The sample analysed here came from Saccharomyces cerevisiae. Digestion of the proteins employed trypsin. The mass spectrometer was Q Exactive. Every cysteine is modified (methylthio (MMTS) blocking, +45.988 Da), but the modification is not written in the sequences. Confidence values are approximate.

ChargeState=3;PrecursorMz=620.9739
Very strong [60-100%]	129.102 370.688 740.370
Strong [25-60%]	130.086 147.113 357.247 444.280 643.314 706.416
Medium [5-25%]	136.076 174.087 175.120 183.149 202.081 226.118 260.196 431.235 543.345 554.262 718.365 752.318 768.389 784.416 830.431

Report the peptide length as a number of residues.
16 amino acid residues.

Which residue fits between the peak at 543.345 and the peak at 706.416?
Peak-to-peak difference 163.071; matches tyrosine (Y), residue mass 163.063.

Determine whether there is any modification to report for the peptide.
None.

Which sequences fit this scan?
* NSSHKEDNDKYVSPIK, probability 99%

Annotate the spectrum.
y1 147.113
y2 260.196
y3 357.247
y4 444.280
y5 543.345
y6 706.416
y12++ 718.365
y14++ 830.431
b2 202.081
b5 554.262
y1-H2O 129.102
y1-NH3 130.086
a2 174.087
immonium Y 136.076

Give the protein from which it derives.
Protein SPA2 (SPA2, P23201), residues 634 to 649.